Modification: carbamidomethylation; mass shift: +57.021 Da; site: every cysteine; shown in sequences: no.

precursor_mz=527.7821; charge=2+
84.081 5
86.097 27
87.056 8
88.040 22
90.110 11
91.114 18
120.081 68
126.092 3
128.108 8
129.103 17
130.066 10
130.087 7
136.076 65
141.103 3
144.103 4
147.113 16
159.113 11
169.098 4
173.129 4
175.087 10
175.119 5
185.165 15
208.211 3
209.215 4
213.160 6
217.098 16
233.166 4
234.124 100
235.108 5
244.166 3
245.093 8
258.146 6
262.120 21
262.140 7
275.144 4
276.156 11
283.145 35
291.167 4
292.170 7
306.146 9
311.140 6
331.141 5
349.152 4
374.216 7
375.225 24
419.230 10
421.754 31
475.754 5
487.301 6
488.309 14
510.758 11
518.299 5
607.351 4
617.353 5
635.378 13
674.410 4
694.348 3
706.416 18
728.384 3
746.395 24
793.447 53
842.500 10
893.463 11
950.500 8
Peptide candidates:
1) NFSAFIVEK, 99%
Monoisotopic mass: 1053.5495 Da | Precursor error: +0.1 ppm | Intensity explained: 55% | Bonds covered: 7 of 8 | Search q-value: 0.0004 | Precursor neutral mass: 1053.550 Da
Fragment annotation:
* 84.08 = imm K-NH3
* 86.10 = imm L/I
* 87.06 = a1
* 120.08 = imm F
* 129.10 = y1-H2O
* 130.09 = y1-NH3
* 147.11 = y1
* 185.17 = internal IV-CO
* 213.16 = internal IV
* 217.10 = internal FS-H2O
* 234.12 = a2
* 235.11 = internal FS
* 245.09 = b2-NH3
* 258.15 = y2-H2O
* 262.12 = b2
* 276.16 = y2
* 306.15 = internal FSA
* 331.14 = b3-H2O
* 349.15 = b3
* 375.23 = y3
* 419.23 = internal SAFI
* 488.31 = y4
* 635.38 = y5
* 706.42 = y6
* 793.45 = y7

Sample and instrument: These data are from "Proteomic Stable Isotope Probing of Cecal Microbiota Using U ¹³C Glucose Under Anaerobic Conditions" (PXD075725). Experimental condition: organism: mouse cecal microbiota; treatment: 100% U-13C glucose labelling; medium: deoxygenated M9 medium with 0.3 g/L sodium thioglycolate; setting: anaerobic incubation. Protease: trypsin. Instrument and fragmentation method: Orbitrap Fusion Lumos, HCD.